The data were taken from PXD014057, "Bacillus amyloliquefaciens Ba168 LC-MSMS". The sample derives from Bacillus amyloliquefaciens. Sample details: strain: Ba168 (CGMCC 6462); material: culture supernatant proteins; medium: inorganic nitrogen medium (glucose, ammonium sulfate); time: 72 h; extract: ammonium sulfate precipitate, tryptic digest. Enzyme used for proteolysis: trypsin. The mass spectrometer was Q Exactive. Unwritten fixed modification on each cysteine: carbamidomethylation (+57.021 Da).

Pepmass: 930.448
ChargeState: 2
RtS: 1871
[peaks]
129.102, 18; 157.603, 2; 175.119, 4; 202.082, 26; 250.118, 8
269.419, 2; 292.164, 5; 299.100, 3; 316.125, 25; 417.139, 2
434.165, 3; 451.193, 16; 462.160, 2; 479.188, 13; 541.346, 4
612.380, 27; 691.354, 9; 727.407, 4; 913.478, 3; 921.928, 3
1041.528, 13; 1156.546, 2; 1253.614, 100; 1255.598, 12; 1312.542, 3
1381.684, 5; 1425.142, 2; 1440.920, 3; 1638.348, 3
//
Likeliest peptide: SNNYKPDQADDAPAVVR
Est. probability: 0.99
Could also be: nothing close
Monoisotopic mass: 1858.8810 Da
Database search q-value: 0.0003
Source protein: Conserved virulence factor C family protein (PV946_00875, A0AAP3YBX8)
Residues: 28-44
Species: Bacillus amyloliquefaciens
Precursor neutral mass: 1858.881 Da
Order not fixed by the main ion series: S1-N2, A9-D10, P13-V16
Identified fragments: 1253.614 (y12), 612.380 (y6), 202.082 (b2), 316.125 (b3), 451.193 (a4), 479.188 (b4), 1041.528 (y10), 691.354 (y13 2+), 292.164 (YK internal), 1381.684 (y13), 541.346 (y5), 175.119 (y1), 727.407 (y7), 913.478 (y9), 921.928 (parent-NH3 2+), 299.100 (b3-NH3), 1156.546 (y11), 462.160 (b4-NH3)